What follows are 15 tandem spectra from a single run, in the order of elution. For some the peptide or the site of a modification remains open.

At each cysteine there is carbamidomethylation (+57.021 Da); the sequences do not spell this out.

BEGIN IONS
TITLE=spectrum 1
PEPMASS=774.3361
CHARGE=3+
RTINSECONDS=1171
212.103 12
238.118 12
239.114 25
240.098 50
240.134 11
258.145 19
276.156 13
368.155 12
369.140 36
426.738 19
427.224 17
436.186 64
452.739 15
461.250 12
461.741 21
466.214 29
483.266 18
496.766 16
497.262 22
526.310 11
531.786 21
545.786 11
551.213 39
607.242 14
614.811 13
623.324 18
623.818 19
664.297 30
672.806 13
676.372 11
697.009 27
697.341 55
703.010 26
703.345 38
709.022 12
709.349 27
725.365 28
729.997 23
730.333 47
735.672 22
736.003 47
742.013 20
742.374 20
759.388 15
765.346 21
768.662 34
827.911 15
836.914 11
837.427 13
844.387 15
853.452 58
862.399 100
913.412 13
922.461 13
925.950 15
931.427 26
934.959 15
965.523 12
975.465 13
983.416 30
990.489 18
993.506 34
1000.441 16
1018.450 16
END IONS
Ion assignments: 276.156 y2, 436.186 y3, 551.213 y4, 664.297 y5, 765.346 y6, 862.399 y7, 607.242 y10²⁺, 258.145 y2-H2O, 844.387 y7-H2O, 931.427 y8-H3PO4, 466.214 y8-H3PO4²⁺, 1018.450 y9-H3PO4, 239.114 b2-H2O, 240.098 b2-NH3, 368.155 b3-H2O, 369.140 b3-NH3, 853.452 b7-NH3, 426.738 b7-H2O²⁺, 836.914 b15-H3PO4²⁺, 768.662 precursor-NH3³⁺
ID: QQEVTRKS(ph)APSS(ph)PTLDCEK [0.85] / none of these [0.15]
Elemental formula: C88H151N27O40P2S

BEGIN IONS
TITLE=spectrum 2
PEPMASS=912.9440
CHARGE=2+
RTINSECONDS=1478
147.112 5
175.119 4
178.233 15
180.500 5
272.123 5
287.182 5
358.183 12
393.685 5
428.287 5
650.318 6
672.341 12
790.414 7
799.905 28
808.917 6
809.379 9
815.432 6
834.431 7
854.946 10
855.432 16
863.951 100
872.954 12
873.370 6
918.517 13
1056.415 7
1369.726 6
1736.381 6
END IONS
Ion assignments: 147.112 y1, 428.287 y4, 918.517 y8, 358.183 b3, 1369.726 y13-H3PO4, 809.379 b8-H3PO4, 650.318 b12-H3PO4²⁺, 863.951 precursor-H3PO4²⁺
ID: SNRPVS(ph)ADGNYRPLAK [0.90]
Elemental formula: C74H122N25O27P

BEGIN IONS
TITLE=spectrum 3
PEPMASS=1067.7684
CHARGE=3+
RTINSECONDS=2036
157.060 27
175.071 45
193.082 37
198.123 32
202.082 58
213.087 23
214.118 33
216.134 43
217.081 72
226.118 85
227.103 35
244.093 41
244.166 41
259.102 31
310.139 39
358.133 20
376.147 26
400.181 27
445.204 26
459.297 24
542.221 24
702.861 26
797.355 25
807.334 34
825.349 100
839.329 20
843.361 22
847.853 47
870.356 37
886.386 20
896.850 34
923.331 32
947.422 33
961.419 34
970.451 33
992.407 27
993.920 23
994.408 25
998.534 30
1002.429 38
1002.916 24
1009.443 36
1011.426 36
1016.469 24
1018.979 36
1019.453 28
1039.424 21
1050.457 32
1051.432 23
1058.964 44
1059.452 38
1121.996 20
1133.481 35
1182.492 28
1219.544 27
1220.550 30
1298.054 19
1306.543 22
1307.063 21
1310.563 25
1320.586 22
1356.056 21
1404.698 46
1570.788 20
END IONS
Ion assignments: 193.082 y2, 216.134 b2, 923.331 b8, 896.850 b16²⁺, 1182.492 b21²⁺, 175.071 y2-H2O, 376.147 y4-H2O, 198.123 b2-H2O, 400.181 b4-H3PO4, 825.349 b8-H3PO4, 1050.457 b10-H3PO4, 847.853 b16-H3PO4²⁺, 1011.426 b19-H3PO4²⁺, 1051.432 b19-H2O²⁺, 1133.481 b21-H3PO4²⁺, 1220.550 b23-H3PO4²⁺
ID: SKS(ph)DNSSHPQKDDGDNPETIMSSGNVNSSS [0.35] / SKSDNS(ph)SHPQKDDGDNPETIMSSGNVNSSS [0.25] / SKSDNSS(ph)HPQKDDGDNPETIMSSGNVNSSS [0.20] / S(ph)KSDNSSHPQKDDGDNPETIMSSGNVNSSS [0.05]
Localization is not certain.

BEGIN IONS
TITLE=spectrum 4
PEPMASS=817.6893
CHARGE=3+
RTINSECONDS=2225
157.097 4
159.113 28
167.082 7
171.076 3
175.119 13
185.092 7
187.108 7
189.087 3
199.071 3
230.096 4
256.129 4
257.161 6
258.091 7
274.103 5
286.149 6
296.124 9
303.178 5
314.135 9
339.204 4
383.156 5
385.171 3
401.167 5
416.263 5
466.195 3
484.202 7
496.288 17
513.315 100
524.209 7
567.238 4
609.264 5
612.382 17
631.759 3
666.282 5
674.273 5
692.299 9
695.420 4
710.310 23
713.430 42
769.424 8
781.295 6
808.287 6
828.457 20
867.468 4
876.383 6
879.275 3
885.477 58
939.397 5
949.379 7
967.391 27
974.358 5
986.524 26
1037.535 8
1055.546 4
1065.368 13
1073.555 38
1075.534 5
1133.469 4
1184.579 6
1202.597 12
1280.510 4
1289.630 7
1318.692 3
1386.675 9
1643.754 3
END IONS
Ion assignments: 175.119 y1, 303.178 y2, 416.263 y3, 513.315 y4, 257.161 y4²⁺, 612.382 y5, 713.430 y6, 828.457 y7, 885.477 y8, 986.524 y9, 1073.555 y10, 1202.597 y11, 1289.630 y12, 1386.675 y13, 187.108 b2, 808.287 b7, 1065.368 b9, 286.149 y2-NH3, 496.288 y4-NH3, 695.420 y6-H2O, 867.468 y8-H2O, 1055.546 y10-H2O, 1184.579 y11-H2O, 256.129 b3-H3PO4, 385.171 b4-H3PO4, 609.264 b6-H3PO4, 710.310 b7-H3PO4, 967.391 b9-H3PO4, 484.202 b9-H3PO4²⁺, 1280.510 b12-H3PO4, 159.113 a2, 157.097 int PS-CO, 167.082 int PS-H2O, 171.076 int ST-H2O, 185.092 int PS, 189.087 int ST, 230.096 int PC-CO, 258.091 int PC, 274.103 int TGD, 296.124 int PSE-H2O, 314.135 int PSE, 339.204 int PLQ, 401.167 int PSES
ID: SVS(ph)ESHTPCPSESTGDTVPLQR [0.45] / SVSES(ph)HTPCPSESTGDTVPLQR [0.30] / SVSESHT(ph)PCPSESTGDTVPLQR [0.20]
Localization is not certain.

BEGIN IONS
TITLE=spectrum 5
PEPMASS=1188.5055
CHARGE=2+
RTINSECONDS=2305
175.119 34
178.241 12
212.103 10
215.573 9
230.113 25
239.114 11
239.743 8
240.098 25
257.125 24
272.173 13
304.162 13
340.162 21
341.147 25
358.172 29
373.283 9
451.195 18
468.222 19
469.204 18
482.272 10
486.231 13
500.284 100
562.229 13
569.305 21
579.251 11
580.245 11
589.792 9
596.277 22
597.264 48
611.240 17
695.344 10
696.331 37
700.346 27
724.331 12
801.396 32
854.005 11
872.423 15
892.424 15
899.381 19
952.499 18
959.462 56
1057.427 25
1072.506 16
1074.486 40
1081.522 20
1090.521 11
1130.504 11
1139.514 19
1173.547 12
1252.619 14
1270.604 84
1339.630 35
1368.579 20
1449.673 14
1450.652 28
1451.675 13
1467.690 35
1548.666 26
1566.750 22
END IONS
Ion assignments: 175.119 y1, 304.162 y2, 500.284 y4, 899.381 y7, 1057.427 y9, 1368.579 y12, 257.125 b2, 358.172 b3, 486.231 b4, 482.272 y4-H2O, 569.305 y5-H3PO4, 700.346 y6-H3PO4, 801.396 y7-H3PO4, 872.423 y8-H3PO4, 959.462 y9-H3PO4, 1074.486 y10-H3PO4, 1173.547 y11-H3PO4, 1270.604 y12-H3PO4, 239.114 b2-H2O, 240.098 b2-NH3, 340.162 b3-H2O, 341.147 b3-NH3, 468.222 b4-H2O, 469.204 b4-NH3, 596.277 b5-H2O, 597.264 b5-NH3, 695.344 b6-H2O, 696.331 b6-NH3, 1139.514 precursor-H3PO4²⁺, 212.103 int QT-H2O, 230.113 int QT
ID: QQTQQVQS(ph)PVDSATMS(ph)PVER [0.99]
Elemental formula: C90H152N28O41P2S

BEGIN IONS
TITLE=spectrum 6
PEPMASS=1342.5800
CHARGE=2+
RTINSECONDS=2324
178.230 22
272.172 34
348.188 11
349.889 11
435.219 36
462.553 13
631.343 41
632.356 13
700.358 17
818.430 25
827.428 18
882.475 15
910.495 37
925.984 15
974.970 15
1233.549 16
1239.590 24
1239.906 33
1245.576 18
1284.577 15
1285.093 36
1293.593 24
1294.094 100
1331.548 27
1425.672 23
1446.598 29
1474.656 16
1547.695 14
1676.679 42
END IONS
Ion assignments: 348.188 y3, 435.219 y4, 631.343 y6, 1331.548 b11, 1446.598 b12, 1676.679 b14, 700.358 y7-H3PO4, 910.495 y9-H3PO4, 1293.593 precursor-H3PO4²⁺
ID: TEEDRENTQIDDTEPLS(ph)PVSNSK [0.90]
Elemental formula: C105H171N30O50P

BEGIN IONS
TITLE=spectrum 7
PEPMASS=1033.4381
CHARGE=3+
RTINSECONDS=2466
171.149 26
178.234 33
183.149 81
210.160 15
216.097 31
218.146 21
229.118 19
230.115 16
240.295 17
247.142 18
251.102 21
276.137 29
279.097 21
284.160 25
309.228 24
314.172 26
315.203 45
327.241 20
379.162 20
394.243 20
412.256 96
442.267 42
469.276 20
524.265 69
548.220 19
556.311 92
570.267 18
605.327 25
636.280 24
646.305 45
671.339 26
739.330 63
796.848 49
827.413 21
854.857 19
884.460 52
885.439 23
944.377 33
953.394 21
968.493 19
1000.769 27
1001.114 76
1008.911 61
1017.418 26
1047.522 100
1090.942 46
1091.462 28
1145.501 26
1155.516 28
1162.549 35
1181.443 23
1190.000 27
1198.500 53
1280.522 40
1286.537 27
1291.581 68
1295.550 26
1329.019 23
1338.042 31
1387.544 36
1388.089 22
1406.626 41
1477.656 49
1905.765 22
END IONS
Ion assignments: 218.146 y2, 315.203 y3, 412.256 y4, 469.276 y5, 556.311 y6, 671.339 y7, 884.460 y9, 1047.522 y10, 524.265 y10²⁺, 1162.549 y11, 1291.581 y12, 646.305 y12²⁺, 1406.626 y13, 1477.656 y14, 739.330 y14²⁺, 796.848 y15²⁺, 1329.019 y23²⁺, 327.241 b3, 442.267 b4, 605.327 b5, 394.243 y4-H2O, 1905.765 y18-H3PO4, 953.394 y18-H3PO4²⁺, 1017.418 y19-H3PO4²⁺, 1090.942 y20-H3PO4²⁺, 1198.500 y22-H3PO4²⁺, 210.160 b2-H2O, 309.228 b3-H2O, 1000.769 precursor-H3PO4³⁺, 216.097 int SQ, 251.102 int YS, 276.137 int QF, 279.097 int DY, 314.172 int VVD, 379.162 int YSQ
ID: KVVDYSQFQES(ph)DDADEDYGRDSGPPAK [0.95]
Elemental formula: C128H189N34O54P

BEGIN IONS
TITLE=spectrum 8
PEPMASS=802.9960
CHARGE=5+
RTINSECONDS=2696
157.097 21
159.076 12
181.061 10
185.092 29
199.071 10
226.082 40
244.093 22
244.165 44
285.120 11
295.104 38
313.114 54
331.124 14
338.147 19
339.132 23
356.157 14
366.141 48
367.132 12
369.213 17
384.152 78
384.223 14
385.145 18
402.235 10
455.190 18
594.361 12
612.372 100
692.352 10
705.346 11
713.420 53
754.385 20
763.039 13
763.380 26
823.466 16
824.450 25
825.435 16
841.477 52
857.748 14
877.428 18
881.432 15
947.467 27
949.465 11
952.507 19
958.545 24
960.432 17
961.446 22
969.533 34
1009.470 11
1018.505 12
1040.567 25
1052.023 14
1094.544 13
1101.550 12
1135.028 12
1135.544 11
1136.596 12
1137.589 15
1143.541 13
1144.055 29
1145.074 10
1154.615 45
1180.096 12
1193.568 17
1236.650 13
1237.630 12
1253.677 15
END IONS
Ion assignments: 244.165 y2, 402.235 y4, 612.372 y6, 713.420 y7, 841.477 y8, 969.533 y9, 1040.567 y10, 1154.615 y11, 1253.677 y12, 244.093 b2, 331.124 b3, 384.223 y4-H2O, 594.361 y6-H2O, 823.466 y8-H2O, 824.450 y8-NH3, 952.507 y9-NH3, 1136.596 y11-H2O, 1137.589 y11-NH3, 1236.650 y12-NH3, 226.082 b2-H2O, 313.114 b3-H2O, 384.152 b4-H2O, 455.190 b5-H2O, 157.097 int SP-CO, 159.076 int SA, 185.092 int SP, 369.213 int TPLG
ID: ENSAAPS(ph)PGRPQSASPAKEEQKSETLVNAQQTPLGTPK [0.45] / ENSAAPSPGRPQSAS(ph)PAKEEQKSETLVNAQQTPLGTPK [0.30] / ENSAAPSPGRPQS(ph)ASPAKEEQKSETLVNAQQTPLGTPK [0.10] / none of these [0.15]
Localization is not certain.

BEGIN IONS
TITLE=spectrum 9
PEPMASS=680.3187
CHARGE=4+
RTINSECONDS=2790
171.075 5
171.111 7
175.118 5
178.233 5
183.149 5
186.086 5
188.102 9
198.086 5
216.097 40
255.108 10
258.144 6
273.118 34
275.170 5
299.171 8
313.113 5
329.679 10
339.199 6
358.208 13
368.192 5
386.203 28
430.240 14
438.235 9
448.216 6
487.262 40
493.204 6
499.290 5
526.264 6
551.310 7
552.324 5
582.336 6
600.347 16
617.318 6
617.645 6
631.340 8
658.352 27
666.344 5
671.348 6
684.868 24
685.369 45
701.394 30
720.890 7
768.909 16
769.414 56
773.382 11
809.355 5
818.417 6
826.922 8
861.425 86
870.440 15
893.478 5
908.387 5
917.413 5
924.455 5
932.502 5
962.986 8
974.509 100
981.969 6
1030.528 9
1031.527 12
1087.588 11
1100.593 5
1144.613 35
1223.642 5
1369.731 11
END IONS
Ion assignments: 175.118 y1, 448.216 y4, 658.352 y6, 329.679 y6²⁺, 773.382 y7, 1030.528 y10, 809.355 b16²⁺, 216.097 y4-NH3²⁺, 908.387 b19-NH3²⁺, 924.455 b20-H3PO4²⁺, 981.969 b21-H3PO4²⁺
ID: TAAPSPDRRDSAS(ph)PGAASGLDPLDSAR [0.30] / TAAPS(ph)PDRRDSASPGAASGLDPLDSAR [0.15] / T(ph)AAPSPDRRDSASPGAASGLDPLDSAR [0.10] / TAAPSPDRRDS(ph)ASPGAASGLDPLDSAR [0.05] / none of these [0.40]
Localization is not certain.
Further peaks fit a co-eluting peptide: NTGIICTIGPASR (2+, m/z 680.36): 273.118 b3, 386.203 b4, 430.240 y4, 487.262 y5, 499.290 b5, 600.347 y6, 701.394 y7, 861.425 y8, 974.509 y9, 1087.588 y10, 1144.613 y11

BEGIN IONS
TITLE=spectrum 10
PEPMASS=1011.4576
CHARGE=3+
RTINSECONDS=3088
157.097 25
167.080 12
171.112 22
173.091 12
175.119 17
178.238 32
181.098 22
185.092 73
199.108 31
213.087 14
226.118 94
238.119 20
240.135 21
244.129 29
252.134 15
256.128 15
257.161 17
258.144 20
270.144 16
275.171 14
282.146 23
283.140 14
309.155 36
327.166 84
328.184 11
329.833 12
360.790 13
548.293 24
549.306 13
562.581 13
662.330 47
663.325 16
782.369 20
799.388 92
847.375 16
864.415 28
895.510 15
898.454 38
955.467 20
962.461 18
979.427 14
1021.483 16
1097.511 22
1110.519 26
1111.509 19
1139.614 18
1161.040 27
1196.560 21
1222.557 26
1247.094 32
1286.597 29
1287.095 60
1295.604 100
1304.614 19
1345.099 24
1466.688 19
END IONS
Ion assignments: 275.171 y2, 548.293 y4, 662.330 y5, 799.388 y6, 898.454 y7, 1139.614 y9, 244.129 b3, 257.161 y2-H2O, 258.144 y2-NH3, 782.369 y6-NH3, 1110.519 y18-H3PO4²⁺, 1161.040 y19-H3PO4²⁺, 1196.560 y20-H3PO4²⁺, 1247.094 y21-H3PO4²⁺, 1295.604 y22-H3PO4²⁺, 226.118 b3-H2O, 327.166 b4-H2O, 171.112 int TP-CO, 173.091 int AT, 181.098 int TP-H2O, 199.108 int TP, 252.134 int PTA-H2O, 270.144 int PTA
ID: AATTPTATYNSDRDNS(ph)FLQVHNCIQK [0.45] / AATTPTATYNS(ph)DRDNSFLQVHNCIQK [0.40] / none of these [0.15]
Localization is not certain.

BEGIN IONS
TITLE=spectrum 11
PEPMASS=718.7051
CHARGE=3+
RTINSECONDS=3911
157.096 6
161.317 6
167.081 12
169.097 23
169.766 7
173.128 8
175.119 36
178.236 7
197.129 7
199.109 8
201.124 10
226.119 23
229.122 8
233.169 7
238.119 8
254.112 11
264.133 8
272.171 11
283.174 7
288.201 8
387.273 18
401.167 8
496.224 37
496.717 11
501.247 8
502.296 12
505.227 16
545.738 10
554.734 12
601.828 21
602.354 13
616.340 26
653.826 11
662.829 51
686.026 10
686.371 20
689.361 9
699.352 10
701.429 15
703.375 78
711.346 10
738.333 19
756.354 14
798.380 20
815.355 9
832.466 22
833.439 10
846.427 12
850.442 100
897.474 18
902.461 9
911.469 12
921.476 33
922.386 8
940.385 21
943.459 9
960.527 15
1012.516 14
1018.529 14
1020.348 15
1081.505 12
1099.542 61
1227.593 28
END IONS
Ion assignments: 175.119 y1, 288.201 y2, 602.354 y5, 701.429 y6, 832.466 y7, 960.527 y8, 496.224 b4, 1081.505 b10
ID: KISS(ph)PTGSKDLQMVNISLR [0.55] / KISSPTGS(ph)KDLQMVNISLR [0.15] / KIS(ph)SPTGSKDLQMVNISLR [0.10] / KISSPT(ph)GSKDLQMVNISLR [0.10]
Localization is not certain.
Further peaks fit a co-eluting peptide: IPQSTLSEFYPR (2+, m/z 719.37): 272.171 y2, 711.346 y5, 798.380 y6, 1099.542 y9, 1227.593 y10

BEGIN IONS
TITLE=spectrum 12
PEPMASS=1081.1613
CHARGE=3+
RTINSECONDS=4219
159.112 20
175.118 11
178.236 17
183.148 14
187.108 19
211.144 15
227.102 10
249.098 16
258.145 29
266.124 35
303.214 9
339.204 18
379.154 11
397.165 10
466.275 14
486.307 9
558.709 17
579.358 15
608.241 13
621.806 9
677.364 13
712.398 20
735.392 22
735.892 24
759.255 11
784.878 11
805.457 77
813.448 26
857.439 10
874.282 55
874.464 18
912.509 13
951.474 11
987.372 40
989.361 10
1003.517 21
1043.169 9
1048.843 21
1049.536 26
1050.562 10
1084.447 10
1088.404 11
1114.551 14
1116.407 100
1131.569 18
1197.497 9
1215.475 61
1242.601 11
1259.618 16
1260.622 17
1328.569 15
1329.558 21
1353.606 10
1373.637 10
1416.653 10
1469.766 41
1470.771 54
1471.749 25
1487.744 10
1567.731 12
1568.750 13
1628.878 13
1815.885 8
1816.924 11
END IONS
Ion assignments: 303.214 y2, 466.275 y3, 579.358 y4, 805.457 y6, 266.124 b2, 397.165 b3, 759.255 b6, 874.282 b7, 987.372 b8, 1116.407 b9, 558.709 b9²⁺, 1215.475 b10, 608.241 b10²⁺, 1328.569 b11, 1003.517 y8-H3PO4, 1131.569 y9-H3PO4, 1469.766 y12-H3PO4, 735.392 y12-H3PO4²⁺, 249.098 b2-NH3, 379.154 b3-H2O, 183.148 int PL-CO, 211.144 int PL, 227.102 int PE, 339.204 int PLQ, 735.892 y12-H3PO4²⁺ 13C, 1470.771 y12-H3PO4 13C
ID: HQMSCDDIEVLSTGTPLQQES(ph)PELYRK [0.99]
Elemental formula: C133H214N37O51PS2

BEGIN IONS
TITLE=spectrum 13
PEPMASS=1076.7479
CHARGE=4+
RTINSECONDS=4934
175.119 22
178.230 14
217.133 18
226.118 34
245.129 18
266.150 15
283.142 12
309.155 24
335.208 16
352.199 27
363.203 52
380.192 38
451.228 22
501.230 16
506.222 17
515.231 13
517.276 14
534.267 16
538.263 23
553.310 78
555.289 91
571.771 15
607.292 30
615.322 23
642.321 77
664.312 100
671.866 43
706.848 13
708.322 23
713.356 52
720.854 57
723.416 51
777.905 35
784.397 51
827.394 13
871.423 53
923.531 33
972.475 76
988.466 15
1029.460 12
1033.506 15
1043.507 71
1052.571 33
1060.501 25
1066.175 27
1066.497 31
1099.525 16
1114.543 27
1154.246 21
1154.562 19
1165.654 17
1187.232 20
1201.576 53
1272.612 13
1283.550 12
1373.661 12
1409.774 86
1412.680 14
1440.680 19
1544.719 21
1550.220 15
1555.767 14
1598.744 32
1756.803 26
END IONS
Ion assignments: 175.119 y1, 553.310 y5, 723.416 y7, 923.531 y9, 1052.571 y10, 1165.654 y11, 1409.774 y13, 352.199 y3-NH3
ID: GSLDS(ph)DNDDEKDPQHSSNATHHADKIPFLESLGLPSPPR [0.20] / GSLDSDNDDEKDPQHS(ph)SNATHHADKIPFLESLGLPSPPR [0.15] / GSLDSDNDDEKDPQHSS(ph)NATHHADKIPFLESLGLPSPPR [0.10] / GS(ph)LDSDNDDEKDPQHSSNATHHADKIPFLESLGLPSPPR [0.10] / none of these [0.45]
Localization is not certain.

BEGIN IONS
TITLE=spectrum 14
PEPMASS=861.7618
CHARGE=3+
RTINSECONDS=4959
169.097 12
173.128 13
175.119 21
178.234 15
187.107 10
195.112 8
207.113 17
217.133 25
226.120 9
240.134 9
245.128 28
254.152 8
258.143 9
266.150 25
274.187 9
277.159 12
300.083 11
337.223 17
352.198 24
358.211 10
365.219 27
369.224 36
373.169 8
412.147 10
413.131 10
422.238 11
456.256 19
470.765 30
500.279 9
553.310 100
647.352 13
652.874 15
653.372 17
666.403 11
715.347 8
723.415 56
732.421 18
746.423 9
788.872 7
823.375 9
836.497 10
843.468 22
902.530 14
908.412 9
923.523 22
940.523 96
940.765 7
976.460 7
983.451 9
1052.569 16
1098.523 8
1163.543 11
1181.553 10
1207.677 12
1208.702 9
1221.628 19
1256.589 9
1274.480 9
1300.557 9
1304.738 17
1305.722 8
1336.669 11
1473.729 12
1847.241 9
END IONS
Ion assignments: 175.119 y1, 274.187 y2, 500.279 y4, 647.352 y5, 746.423 y6, 843.468 y7, 422.238 y7²⁺, 940.523 y8, 470.765 y8²⁺, 1207.677 y11, 1304.738 y12, 652.874 y12²⁺, 187.107 b2, 258.143 b3, 169.097 b2-H2O, 240.134 b3-H2O, 1181.553 b13-H3PO4, 266.150 int APP, 365.219 int PPAV, 653.372 y12²⁺ 13C
ID: SVATGPM(ox)T(ph)PQAAAPPAVPPVFPEVR [0.75] / SVAT(ph)GPM(ox)TPQAAAPPAVPPVFPEVR [0.15] / none of these [0.10]
Localization is not certain.

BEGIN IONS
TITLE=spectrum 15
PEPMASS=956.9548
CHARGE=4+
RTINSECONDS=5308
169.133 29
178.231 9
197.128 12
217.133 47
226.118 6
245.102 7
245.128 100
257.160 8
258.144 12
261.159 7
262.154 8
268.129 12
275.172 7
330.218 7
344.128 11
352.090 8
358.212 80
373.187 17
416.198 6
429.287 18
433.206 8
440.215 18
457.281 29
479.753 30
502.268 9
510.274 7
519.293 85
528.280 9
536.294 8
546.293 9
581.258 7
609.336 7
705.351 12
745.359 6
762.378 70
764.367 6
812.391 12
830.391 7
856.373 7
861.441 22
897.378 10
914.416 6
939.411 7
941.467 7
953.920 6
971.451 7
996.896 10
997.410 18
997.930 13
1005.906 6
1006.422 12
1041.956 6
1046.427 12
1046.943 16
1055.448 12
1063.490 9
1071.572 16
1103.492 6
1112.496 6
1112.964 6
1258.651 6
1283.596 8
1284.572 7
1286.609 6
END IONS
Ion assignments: 275.172 y2, 519.293 y4, 705.351 y6, 762.378 y7, 861.441 y8, 479.753 y9²⁺, 1071.572 y10, 536.294 y10²⁺, 433.206 b4, 546.293 b5, 1284.572 b23²⁺, 257.160 y2-H2O, 502.268 y4-NH3, 745.359 y7-NH3, 941.467 y9-NH3, 268.129 b3-H2O, 528.280 b5-H2O, 258.144 a3, 344.128 int PMD, 352.090 int PSS(ph), 358.212 int PFI, 373.187 int PFQ, 440.215 int PVGGE, 457.281 int PFIV
ID: STPFIVPSS(ph)PTEQGGRKDEPMDMSVIPVGGEPFQK [0.55] / STPFIVPS(ph)SPTEQGGRKDEPMDMSVIPVGGEPFQK [0.20] / STPFIVPSSPT(ph)EQGGRKDEPMDMSVIPVGGEPFQK [0.05] / none of these [0.20]
Localization is not certain.

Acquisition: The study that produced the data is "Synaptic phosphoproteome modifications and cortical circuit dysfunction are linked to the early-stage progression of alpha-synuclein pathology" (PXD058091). Sample from Mus musculus. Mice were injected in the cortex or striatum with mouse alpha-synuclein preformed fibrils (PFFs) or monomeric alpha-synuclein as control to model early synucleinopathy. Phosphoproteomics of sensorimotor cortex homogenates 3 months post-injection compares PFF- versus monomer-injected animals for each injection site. The enzyme used for digestion was trypsin. Data were collected with HCD fragmentation on Orbitrap Fusion Lumos.